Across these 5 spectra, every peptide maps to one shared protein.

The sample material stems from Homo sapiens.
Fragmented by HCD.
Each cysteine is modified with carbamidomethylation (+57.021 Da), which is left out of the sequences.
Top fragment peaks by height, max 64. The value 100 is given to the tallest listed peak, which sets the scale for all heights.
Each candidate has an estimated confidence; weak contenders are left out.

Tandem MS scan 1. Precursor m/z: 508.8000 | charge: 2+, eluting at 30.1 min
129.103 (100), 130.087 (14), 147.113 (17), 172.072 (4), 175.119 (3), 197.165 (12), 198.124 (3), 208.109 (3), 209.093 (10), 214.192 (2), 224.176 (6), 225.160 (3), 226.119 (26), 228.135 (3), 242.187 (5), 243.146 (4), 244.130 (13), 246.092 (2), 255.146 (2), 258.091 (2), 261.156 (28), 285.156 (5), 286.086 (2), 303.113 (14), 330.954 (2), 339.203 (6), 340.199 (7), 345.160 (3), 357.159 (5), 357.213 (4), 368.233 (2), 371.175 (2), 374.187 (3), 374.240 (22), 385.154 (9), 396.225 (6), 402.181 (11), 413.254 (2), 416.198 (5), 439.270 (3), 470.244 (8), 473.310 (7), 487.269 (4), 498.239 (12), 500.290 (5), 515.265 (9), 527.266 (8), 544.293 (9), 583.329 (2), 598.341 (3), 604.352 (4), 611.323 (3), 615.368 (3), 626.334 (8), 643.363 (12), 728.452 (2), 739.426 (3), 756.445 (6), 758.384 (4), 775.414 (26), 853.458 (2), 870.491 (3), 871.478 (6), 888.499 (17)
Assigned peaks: {"147.113": "y1 +K", "261.156": "y2 +N", "374.240": "y3 +L", "473.310": "y4 +V", "604.352": "y5 +M", "775.414": "y7 +GN", "888.499": "y8 +L", "242.187": "b2 +KL", "413.254": "b4 +GN", "544.293": "b5 +M", "643.363": "b6 +V", "756.445": "b7 +L", "870.491": "b8 +N", "129.103": "y1-H2O", "130.087": "y1-NH3", "243.146": "y2-H2O", "244.130": "y2-NH3", "357.213": "y3-NH3", "758.384": "y7-NH3", "871.478": "y8-NH3", "224.176": "b2-H2O", "225.160": "b2-NH3", "396.225": "b4-NH3", "198.124": "b4-H2O 2+", "527.266": "b5-NH3", "626.334": "b6-NH3", "739.426": "b7-NH3", "853.458": "b8-NH3", "214.192": "a2", "615.368": "a6", "728.452": "a7", "500.290": "precursor-NH3 2+", "172.072": "internal GN", "228.135": "internal LN", "246.092": "internal NM", "285.156": "internal LGN", "303.113": "internal GNM", "345.160": "internal NMV", "402.181": "internal GNMV", "416.198": "internal LGNM"}
Best match: KLGNMVLNK
Reliability: 0.99
Lower-ranked matches: none close

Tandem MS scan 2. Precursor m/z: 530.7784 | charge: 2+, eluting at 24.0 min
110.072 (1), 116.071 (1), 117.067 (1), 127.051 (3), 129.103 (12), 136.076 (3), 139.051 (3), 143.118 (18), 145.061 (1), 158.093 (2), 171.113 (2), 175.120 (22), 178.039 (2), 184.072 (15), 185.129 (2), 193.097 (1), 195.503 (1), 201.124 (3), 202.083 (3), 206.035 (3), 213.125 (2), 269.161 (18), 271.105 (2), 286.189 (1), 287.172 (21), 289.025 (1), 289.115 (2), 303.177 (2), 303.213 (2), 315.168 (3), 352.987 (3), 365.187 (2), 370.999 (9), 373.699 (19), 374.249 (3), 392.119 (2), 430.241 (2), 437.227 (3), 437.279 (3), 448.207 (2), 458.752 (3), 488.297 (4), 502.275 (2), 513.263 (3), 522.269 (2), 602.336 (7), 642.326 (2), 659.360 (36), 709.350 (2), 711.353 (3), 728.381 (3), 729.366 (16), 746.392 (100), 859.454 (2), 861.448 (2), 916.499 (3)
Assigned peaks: {"175.120": "y1 +R", "303.213": "y2 +K", "374.249": "y3 +A", "488.297": "y4 +N", "602.336": "y5 +N", "659.360": "y6 +G", "746.392": "y7 +S", "373.699": "y7 2+", "430.241": "y8 2+ +I", "916.499": "y9 +G", "458.752": "y9 2+", "145.061": "b2 +GS", "202.083": "b3 +G", "315.168": "b4 +I", "158.093": "y1-NH3", "286.189": "y2-NH3", "728.381": "y7-H2O", "729.366": "y7-NH3", "365.187": "y7-NH3 2+", "127.051": "b2-H2O", "184.072": "b3-H2O", "117.067": "a2", "287.172": "a4", "522.269": "precursor-NH3 2+", "143.118": "internal GI-CO", "171.113": "internal GI", "201.124": "internal IS"}
Best match: GSGISGNNAKR
Reliability: 0.99
Lower-ranked matches: none close

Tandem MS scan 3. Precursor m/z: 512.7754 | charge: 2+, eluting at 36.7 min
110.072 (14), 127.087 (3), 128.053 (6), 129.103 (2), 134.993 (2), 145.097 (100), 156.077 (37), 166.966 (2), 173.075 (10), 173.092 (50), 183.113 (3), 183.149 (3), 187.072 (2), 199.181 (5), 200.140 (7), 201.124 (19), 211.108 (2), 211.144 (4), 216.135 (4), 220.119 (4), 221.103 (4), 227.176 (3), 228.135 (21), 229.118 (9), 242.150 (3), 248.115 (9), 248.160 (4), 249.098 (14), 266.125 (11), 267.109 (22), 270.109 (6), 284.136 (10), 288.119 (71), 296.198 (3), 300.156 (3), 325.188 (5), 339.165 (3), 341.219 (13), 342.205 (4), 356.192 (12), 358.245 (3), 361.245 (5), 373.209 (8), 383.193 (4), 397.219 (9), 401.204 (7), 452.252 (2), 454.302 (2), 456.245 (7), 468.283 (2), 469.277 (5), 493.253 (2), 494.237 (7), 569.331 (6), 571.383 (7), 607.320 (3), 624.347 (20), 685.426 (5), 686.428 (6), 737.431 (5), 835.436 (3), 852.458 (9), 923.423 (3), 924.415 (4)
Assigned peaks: {"156.077": "y1 +H", "284.136": "y2 +Q", "397.219": "y3 +L", "624.347": "y5 +IN", "737.431": "y6 +L", "852.458": "y7 +D", "173.092": "b2 +TA", "288.119": "b3 +D", "401.204": "b4 +L", "266.125": "y2-H2O", "267.109": "y2-NH3", "493.253": "y4-H2O", "494.237": "y4-NH3", "607.320": "y5-NH3", "835.436": "y7-NH3", "270.109": "b3-H2O", "383.193": "b4-H2O", "145.097": "a2", "373.209": "a4", "187.072": "internal AD", "199.181": "internal LI-CO", "200.140": "internal IN-CO", "201.124": "internal DL-CO", "227.176": "internal LI", "228.135": "internal IN", "229.118": "internal DL", "242.150": "internal LQ", "300.156": "internal ADL", "341.219": "internal LIN", "342.205": "internal DLI", "356.192": "internal NLQ", "454.302": "internal LINL", "456.245": "internal DLIN", "469.277": "internal INLQ", "110.072": "imm H"}
Best match: TADLINLQH
Reliability: 0.99
Lower-ranked matches: none close

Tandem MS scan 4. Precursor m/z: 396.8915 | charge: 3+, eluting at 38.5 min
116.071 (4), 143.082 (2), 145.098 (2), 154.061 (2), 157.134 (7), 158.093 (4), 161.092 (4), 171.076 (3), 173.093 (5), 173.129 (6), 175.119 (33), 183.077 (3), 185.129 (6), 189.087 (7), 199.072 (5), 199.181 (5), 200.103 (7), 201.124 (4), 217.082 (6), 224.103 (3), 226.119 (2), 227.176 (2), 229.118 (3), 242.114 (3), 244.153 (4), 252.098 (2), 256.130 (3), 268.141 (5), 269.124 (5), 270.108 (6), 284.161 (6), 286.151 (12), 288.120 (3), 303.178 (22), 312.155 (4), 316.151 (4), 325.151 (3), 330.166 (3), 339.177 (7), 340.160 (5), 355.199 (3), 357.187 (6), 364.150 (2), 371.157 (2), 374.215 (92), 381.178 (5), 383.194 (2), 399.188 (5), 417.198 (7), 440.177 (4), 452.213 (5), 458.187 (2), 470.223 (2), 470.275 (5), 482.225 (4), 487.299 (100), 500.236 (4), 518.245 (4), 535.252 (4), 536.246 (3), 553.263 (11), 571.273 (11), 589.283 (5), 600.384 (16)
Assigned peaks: {"175.119": "y1 +R", "303.178": "y2 +Q", "374.215": "y3 +A", "487.299": "y4 +L", "244.153": "y4 2+", "600.384": "y5 +I", "189.087": "b2 +TS", "417.198": "b4 +LD", "518.245": "b5 +T", "589.283": "b6 +A", "158.093": "y1-NH3", "286.151": "y2-NH3", "357.187": "y3-NH3", "470.275": "y4-NH3", "171.076": "b2-H2O", "284.161": "b3-H2O", "399.188": "b4-H2O", "500.236": "b5-H2O", "571.273": "b6-H2O", "161.092": "a2", "145.098": "internal TA-CO", "157.134": "internal AI-CO", "173.093": "internal TA", "173.129": "internal SL-CO", "185.129": "internal AI", "199.072": "internal DT-H2O", "199.181": "internal IL-CO", "200.103": "internal AQ", "201.124": "internal SL", "217.082": "internal DT", "227.176": "internal IL", "229.118": "internal LD", "270.108": "internal DTA-H2O", "288.120": "internal DTA", "312.155": "internal LDT-H2O", "316.151": "internal SLD", "330.166": "internal LDT"}
Best match: TSLDTAILAQR
Reliability: 0.99
Lower-ranked matches: none close

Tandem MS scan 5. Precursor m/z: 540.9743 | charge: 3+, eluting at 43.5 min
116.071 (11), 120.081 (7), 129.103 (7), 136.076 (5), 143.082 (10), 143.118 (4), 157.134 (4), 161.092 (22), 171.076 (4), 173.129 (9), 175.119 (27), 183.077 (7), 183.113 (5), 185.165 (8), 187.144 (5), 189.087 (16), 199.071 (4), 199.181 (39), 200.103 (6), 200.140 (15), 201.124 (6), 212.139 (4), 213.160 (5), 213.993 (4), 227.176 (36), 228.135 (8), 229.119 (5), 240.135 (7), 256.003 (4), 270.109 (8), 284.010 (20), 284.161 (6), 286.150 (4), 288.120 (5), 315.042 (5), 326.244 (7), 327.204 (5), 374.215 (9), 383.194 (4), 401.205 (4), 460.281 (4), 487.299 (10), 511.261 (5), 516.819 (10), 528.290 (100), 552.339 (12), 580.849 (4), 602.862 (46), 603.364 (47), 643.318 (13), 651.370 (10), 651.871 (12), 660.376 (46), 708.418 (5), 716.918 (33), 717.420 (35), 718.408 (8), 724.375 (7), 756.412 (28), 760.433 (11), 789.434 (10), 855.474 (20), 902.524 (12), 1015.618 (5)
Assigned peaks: {"175.119": "y1 +R", "460.281": "y7 2+", "516.819": "y8 2+ +I", "552.339": "y9 2+ +A", "602.862": "y10 2+ +T", "660.376": "y11 2+ +D", "716.918": "y12 2+ +L", "760.433": "y13 2+ +S", "189.087": "b2 +TS", "718.408": "y5-NH3", "789.434": "y6-NH3", "902.524": "y7-NH3", "651.370": "y11-H2O 2+", "171.076": "b2-H2O", "284.161": "b3-H2O", "161.092": "a2", "270.109": "internal DTA-H2O", "288.120": "internal DTA", "401.205": "internal LDTA", "136.076": "imm Y", "603.364": "y10 2+ isotope", "651.871": "y11-H2O 2+ isotope", "717.420": "y12 2+ isotope"}
Best match: TSLDTAILAQRYLR
Reliability: 0.99
Lower-ranked matches: none close

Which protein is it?
Serine/threonine-protein kinase 40 (STK40, Q8N2I9).

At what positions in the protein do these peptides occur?
GSGISGNNAKR (21-31), TADLINLQH (153-161), KLGNMVLNK (199-207), TSLDTAILAQR (421-431), TSLDTAILAQRYLR (421-434).

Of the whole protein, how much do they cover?
Coverage 10% (43/435 residues).